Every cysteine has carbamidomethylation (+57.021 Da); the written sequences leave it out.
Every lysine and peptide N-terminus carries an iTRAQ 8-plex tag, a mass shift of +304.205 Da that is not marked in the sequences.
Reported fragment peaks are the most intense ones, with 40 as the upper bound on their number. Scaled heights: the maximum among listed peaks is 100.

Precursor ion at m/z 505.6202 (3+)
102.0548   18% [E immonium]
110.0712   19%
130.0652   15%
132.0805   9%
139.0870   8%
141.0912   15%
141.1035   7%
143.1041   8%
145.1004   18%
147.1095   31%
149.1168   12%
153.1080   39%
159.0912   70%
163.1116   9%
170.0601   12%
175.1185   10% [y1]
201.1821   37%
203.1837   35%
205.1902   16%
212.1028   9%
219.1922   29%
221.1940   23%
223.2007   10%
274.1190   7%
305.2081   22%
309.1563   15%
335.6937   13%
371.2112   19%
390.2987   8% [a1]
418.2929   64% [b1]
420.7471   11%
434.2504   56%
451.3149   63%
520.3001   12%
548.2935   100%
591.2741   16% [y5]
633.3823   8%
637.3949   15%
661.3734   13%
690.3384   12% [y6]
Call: LPPNVVEESAR, likely; alternatively ENITDWK selected as M+1, long shot
The fragments do not clearly separate these candidates.
Precursor neutral mass: 1513.839 Da

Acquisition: Source organism: Capra hircus. Sample conditions: strain: Anhui white goat; material: ovary; itraq mix: prepubertal and pubertal ovaries. Enzymatic digestion was performed using trypsin. Recorded on Q Exactive HF.